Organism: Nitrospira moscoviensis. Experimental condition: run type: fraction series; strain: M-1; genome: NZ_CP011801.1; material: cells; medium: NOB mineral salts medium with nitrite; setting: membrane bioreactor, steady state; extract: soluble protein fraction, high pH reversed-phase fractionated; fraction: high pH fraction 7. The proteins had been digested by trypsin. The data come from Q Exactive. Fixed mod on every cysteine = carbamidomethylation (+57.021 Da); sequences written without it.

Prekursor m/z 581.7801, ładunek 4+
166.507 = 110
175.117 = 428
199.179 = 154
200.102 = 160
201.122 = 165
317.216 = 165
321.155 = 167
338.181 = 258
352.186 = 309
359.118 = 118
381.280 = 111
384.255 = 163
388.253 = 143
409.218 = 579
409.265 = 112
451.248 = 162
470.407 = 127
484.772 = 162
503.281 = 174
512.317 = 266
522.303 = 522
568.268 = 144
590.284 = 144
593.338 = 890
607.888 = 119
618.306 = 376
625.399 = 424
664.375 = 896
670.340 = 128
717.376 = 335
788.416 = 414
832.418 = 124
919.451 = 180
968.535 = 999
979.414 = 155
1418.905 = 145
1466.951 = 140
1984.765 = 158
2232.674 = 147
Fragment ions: 317.216 (y(3) +GLK); 388.253 (y(4) +A); 503.281 (y(5) +D); 618.306 (y(6) +D); 717.376 (y(7) +V); 788.416 (y(8) +A); 919.451 (y(9) +M); 568.268 (b(10)++)
Sequences that fit: {"MDTFIHYAVGAAQMAVDDAGLK": 0.90}
Mods: none; Precursor mass error: -2.7 ppm; Share of listed intensity explained: 18%; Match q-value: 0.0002; Residues whose order the peaks leave open: M1-G10, A11-Q13, G20-K22
Looks chimeric with: KGVVQILDDLAALAYR (3+), giving 175.117 (y(1)); 338.181 (y(2)); 409.218 (y(3)); 512.317 (b(5)); 522.303 (y(4)); 593.338 (y(5)); 625.399 (b(6)); 664.375 (y(6)); 968.535 (b(9))